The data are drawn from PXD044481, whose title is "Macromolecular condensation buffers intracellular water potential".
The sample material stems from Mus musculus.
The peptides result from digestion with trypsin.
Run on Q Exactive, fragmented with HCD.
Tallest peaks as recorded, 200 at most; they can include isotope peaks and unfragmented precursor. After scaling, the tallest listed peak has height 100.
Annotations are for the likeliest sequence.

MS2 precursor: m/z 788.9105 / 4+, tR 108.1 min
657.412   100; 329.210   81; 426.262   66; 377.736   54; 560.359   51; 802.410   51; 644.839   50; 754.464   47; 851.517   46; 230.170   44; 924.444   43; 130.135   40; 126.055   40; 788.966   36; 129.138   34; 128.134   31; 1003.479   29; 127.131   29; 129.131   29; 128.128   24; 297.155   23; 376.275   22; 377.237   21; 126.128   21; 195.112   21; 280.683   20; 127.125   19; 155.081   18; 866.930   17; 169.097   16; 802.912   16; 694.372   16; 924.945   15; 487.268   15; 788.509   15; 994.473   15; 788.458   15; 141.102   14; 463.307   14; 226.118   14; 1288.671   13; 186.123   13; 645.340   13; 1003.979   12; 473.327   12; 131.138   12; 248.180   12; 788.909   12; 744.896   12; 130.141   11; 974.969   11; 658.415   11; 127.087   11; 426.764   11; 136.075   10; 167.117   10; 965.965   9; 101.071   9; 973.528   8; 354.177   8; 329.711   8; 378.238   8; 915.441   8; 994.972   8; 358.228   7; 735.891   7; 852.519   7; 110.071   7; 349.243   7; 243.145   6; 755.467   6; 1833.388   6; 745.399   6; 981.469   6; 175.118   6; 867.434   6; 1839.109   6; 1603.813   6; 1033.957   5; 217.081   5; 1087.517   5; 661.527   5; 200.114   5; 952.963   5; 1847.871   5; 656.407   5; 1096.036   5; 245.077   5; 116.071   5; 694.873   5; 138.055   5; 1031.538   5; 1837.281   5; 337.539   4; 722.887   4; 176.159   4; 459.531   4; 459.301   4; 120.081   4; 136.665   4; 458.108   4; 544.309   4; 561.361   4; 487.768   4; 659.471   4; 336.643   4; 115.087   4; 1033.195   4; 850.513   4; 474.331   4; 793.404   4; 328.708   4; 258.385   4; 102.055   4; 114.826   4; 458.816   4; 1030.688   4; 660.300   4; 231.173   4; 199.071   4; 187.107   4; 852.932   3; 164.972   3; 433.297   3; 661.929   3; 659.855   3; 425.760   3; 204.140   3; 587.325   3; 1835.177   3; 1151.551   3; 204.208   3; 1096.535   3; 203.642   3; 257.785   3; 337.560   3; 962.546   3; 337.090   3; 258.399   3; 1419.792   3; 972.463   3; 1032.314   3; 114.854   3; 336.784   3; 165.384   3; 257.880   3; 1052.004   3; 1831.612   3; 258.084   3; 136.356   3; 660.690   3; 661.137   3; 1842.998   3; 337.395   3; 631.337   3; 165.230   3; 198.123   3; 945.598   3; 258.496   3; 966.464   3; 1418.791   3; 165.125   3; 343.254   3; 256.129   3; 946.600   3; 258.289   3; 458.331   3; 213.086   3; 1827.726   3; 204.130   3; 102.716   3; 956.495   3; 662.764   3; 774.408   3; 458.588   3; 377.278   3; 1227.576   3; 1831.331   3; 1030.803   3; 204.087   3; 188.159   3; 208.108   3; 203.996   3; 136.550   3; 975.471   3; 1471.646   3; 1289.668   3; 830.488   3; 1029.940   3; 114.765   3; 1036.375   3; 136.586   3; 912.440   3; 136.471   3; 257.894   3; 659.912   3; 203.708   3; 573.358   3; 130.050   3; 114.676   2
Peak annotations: 657.412 is y4 | 329.210 is y4^2 | 426.262 is y6^2 | 377.736 is y5^2 | 560.359 is y3 | 802.410 is b12^2 | 644.839 is b9^2 | 754.464 is y5 | 851.517 is y6 | 230.170 is intact tag | 924.444 is b14^2 | 130.135 is reporter | 129.138 is reporter | 128.134 is reporter | 1003.479 is b16^2 | 127.131 is reporter | 129.131 is reporter | 128.128 is reporter | 297.155 is internal PAQ | 376.275 is y1 | 377.237 is b1 | 126.128 is reporter | 195.112 is internal PP | 280.683 is y3^2 | 127.125 is reporter | 155.081 is internal GP | 866.930 is b13^2 | 169.097 is internal PA | 802.912 is b12^2 iso1 | 694.372 is b10^2 | 924.945 is b14^2 iso1 | 487.268 is b6^2 | 994.473 is b16-H2O^2 | 141.102 is internal PA-CO | 463.307 is y2 | 226.118 is internal QP | 1288.671 is b9 | 645.340 is b9^2 iso1 | 1003.979 is b16^2 iso1 | 131.138 is reporter | 788.909 is parent^4 | 744.896 is b11^2 | 130.141 is reporter | 974.969 is b15^2 | 658.415 is y4 iso1 | 127.087 is internal GP-CO | 426.764 is y6^2 iso1 | 167.117 is internal PP-CO | 965.965 is b15-H2O^2 | 101.071 is Imm-Q | 973.528 is b6 | 354.177 is internal GPAQ | 329.711 is y4^2 iso1 | 378.238 is y5^2 iso1 | 915.441 is b14-H2O^2 | 994.972 is b16-H2O^2 iso1 | 735.891 is b11-H2O^2 | 852.519 is y6 iso1 | 349.243 is a1 | 755.467 is y5 iso1 | 745.399 is b11^2 iso1 | 867.434 is b13^2 iso1 | 1603.813 is b12 | 217.081 is internal TD | 1087.517 is b18^2 | 1847.871 is b14 | 245.077 is internal ED | 694.873 is b10^2 iso1 | 120.081 is Imm-F | 561.361 is y3 iso1 | 487.768 is b6^2 iso1 | 793.404 is b12-H2O^2 | 102.055 is Imm-E | 231.173 is intact tag iso1 | 199.071 is internal TD-H2O | 587.325 is b8^2 | 1151.551 is b19^2 | 962.546 is y7-NH3 | 1052.004 is b17^2 | 198.123 is internal QP-CO | 966.464 is b15-H2O^2 iso1 | 256.129 is internal TGP | 956.495 is b6-NH3 | 377.278 is y1 iso1 | 975.471 is b15^2 iso1 | 1289.668 is b9 iso1 | 573.358 is b3
Suggested sequence: (+229.16)-FPVREDLSDVTDEDTGPAQPPPPSK(+229.16)
Assignment confidence: 99%
Competing matches: none found
PTMs: a TMT 6/10/11-plex tag on the N-terminus and a TMT 6/10/11-plex tag on K25
Protein: Rab-like protein 6 (Rabl6, Q5U3K5)